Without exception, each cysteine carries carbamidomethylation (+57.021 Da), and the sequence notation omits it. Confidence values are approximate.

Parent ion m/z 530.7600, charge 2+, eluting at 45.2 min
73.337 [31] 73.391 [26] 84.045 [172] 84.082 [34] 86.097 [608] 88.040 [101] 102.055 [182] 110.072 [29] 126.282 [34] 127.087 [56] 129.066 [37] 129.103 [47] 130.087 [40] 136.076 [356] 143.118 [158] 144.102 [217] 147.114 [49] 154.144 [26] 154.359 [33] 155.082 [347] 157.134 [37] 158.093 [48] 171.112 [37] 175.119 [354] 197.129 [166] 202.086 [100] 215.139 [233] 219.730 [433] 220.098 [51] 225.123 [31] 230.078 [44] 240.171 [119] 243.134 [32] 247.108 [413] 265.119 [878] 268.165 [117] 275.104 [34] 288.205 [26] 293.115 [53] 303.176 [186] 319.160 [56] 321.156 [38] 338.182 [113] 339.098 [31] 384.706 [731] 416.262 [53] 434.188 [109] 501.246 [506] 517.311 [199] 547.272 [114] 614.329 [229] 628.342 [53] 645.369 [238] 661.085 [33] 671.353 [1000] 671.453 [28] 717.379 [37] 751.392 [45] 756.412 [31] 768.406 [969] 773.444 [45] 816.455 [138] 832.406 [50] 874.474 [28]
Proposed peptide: EYPGIYYR
Assignment confidence: high
Alternatives: none found
Mods: none | Chemical formula: C51H69N11O14 | Mass error: +2.7 ppm | Matched intensity: 64% | Backbone bonds with an ion: 6 of 7 | From protein: Large ribosomal subunit protein bL17m (mRpL17, Q9W0S6) | Residues: 122-129 | Taxon: Drosophila melanogaster | Observed mass: 1059.505 Da | Order not fixed by the main ion series: E1-Y2
Identified fragments: 175.119: y1, 338.182: y2, 501.246: y3, 614.329: y4, 671.353: y5, 768.406: y6, 384.706: y6^2+, 293.115: b2, 158.093: y1-17, 321.156: y2-17, 275.104: b2-18, 102.055: a1, 265.119: a2, 127.087: int(PG-28), 143.118: int(GI-28), 155.082: int(PG), 171.112: int(GI), 268.165: int(PGI), 84.045: imm(E-18), 86.097: imm(L/I), 136.076: imm(Y)

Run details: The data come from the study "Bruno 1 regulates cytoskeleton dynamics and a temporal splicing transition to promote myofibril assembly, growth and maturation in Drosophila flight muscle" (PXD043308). The sample material stems from Drosophila melanogaster. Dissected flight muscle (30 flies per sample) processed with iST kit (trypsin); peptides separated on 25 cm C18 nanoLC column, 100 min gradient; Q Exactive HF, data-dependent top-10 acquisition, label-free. The peptides come from proteins digested with trypsin. Instrument: Q Exactive HF; fragmentation: HCD.